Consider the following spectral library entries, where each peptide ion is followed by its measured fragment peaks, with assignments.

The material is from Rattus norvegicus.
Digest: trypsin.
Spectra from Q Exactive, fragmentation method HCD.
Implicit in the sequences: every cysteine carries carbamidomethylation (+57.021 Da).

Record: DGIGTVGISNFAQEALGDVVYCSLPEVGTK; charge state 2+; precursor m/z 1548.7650
{227.103, 46} internal PE
{258.145, 24} a3
{286.139, 27} b3
{305.182, 188} y3
{326.171, 30} internal PEV
{404.250, 142} y4
{410.240, 41}
{426.197, 73} b5-H2O
{428.251, 31}
{444.209, 33} b5
{497.271, 46}
{507.258, 23}
{515.282, 35} y5-H2O
{519.256, 36}
{525.266, 115} b6-H2O
{533.292, 28} y5
{543.277, 44} b6
{564.277, 24}
{582.287, 108} b7-H2O
{600.298, 78} b7
{612.335, 67} y6-H2O
{630.345, 1000} y6
{685.393, 45} a8
{695.372, 107} b8-H2O
{713.385, 63} b8
{743.431, 115} y7
{748.322, 24}
{782.405, 38} b9-H2O
{800.412, 29} b9
{830.466, 154} y8
{847.404, 33}
{861.408, 28}
{918.433, 34}
{990.491, 220} y9
{1026.493, 24}
{1031.516, 25}
{1043.515, 50} b11-H2O
{1044.505, 44} b11-NH3
{1061.525, 83} b11
{1114.548, 44} b12-H2O
{1132.552, 52}
{1153.555, 335} y10
{1252.624, 168} y11
{1260.620, 26} b13
{1351.693, 109} y12
{1371.654, 23} b14-H2O
{1372.644, 25} b14-NH3
{1389.664, 41} b14
{1442.693, 25} b15-H2O
{1443.686, 25} b15-NH3
{1460.703, 40} b15
{1466.717, 65} y13
{1523.742, 312} y14
{1636.823, 134} y15
{1707.862, 142} y16
{1836.914, 97} y17
{1837.894, 73}
{1947.944, 44} y18-NH3
{1964.969, 63} y18
{2035.996, 97} y19
{2183.071, 44} y20
{2297.111, 40} y21
{2384.143, 100} y22
{2554.240, 39} y24
Certainty: secure

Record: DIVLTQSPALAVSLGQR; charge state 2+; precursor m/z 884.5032
{141.102, 36}
{147.113, 76}
{175.120, 80} y1
{185.165, 72} internal IV-CO
{197.129, 66} internal LT-H2O
{199.181, 66}
{200.103, 43}
{201.123, 561} a2
{212.104, 45} internal TQ-H2O
{213.160, 113} internal IV
{215.139, 96} internal LT
{216.098, 44} internal QS
{227.175, 58}
{229.118, 677} b2
{230.115, 74} internal TQ
{240.135, 40} internal AVS-H2O
{257.162, 38}
{258.143, 74} internal AVS
{275.172, 54}
{283.169, 39}
{296.197, 52} internal VLT-H2O
{314.208, 47} internal VLT
{317.146, 67} internal TQS
{325.187, 52}
{328.186, 686} b3
{360.200, 110} y3
{378.180, 41}
{429.234, 38}
{430.230, 53} internal LTQS
{441.270, 142} b4
{473.186, 45}
{501.274, 52}
{524.306, 56} b5-H2O
{542.318, 91} b5
{560.314, 210} y5
{659.381, 91} y6
{730.422, 179} y7
{739.392, 35} b7-H2O
{757.407, 79} b7
{779.335, 59}
{843.501, 58} y8
{848.457, 46}
{852.917, 153}
{895.422, 38}
{896.429, 47}
{900.380, 54}
{905.958, 38}
{914.531, 51} y9
{989.458, 103}
{1011.594, 1000} y10
{1098.626, 743} y11
{1138.560, 38}
{1202.679, 38}
{1208.674, 43} b12
{1209.662, 73} y12-NH3
{1210.637, 36}
{1226.686, 372} y12
{1268.475, 41}
{1309.699, 43}
{1327.733, 482} y13
{1381.564, 69}
{1430.691, 74}
{1440.810, 158} y14
{1494.646, 55}
Certainty: secure

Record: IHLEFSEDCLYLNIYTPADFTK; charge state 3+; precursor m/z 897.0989
{147.113, 52} y1
{166.061, 63}
{183.113, 47}
{200.140, 138} internal LN-CO
{228.134, 186} internal LN
{233.165, 48}
{234.123, 51}
{248.160, 68} y2
{249.160, 143} internal LY-CO
{251.150, 227} b2
{277.154, 97} internal LY
{284.124, 164} internal PAD
{335.192, 50}
{364.234, 134} b3
{391.197, 119} internal YLN
{395.229, 160} y3
{403.198, 65}
{431.192, 76} internal PADF
{448.278, 44}
{486.226, 60} b8 2+
{493.278, 110} b4
{494.740, 59}
{510.255, 122} y4
{514.223, 56}
{520.737, 79}
{532.240, 92} internal PADFT
{566.242, 76} b9 2+
{577.279, 55}
{622.784, 70} b10 2+
{640.346, 147} b5
{660.335, 95} y6-H2O
{678.345, 1000} y6
{695.305, 51} b11-H2O 2+
{704.312, 65} b11 2+
{727.377, 81} b6
{735.428, 94}
{761.375, 67} y7-H2O
{779.393, 528} y7
{838.410, 53} b7-H2O
{856.418, 115} b7
{873.932, 49}
{874.427, 79} b14 2+
{921.527, 90}
{924.446, 104} y8-H2O
{928.472, 42}
{942.456, 984} y8
{971.446, 207} b8
{992.564, 104}
{1040.469, 266}
{1055.540, 230} y9
{1103.482, 56} a9
{1131.477, 433} b9
{1152.562, 93} y10-NH3
{1153.554, 171}
{1169.583, 401} y10
{1216.571, 94} a10
{1244.561, 500} b10
{1265.637, 65} y11-NH3
{1282.666, 155} y11
{1379.630, 46} a11
{1407.624, 288} b11
{1445.734, 59} y12
{1520.708, 63} b12
{1634.750, 71} b13
Certainty: secure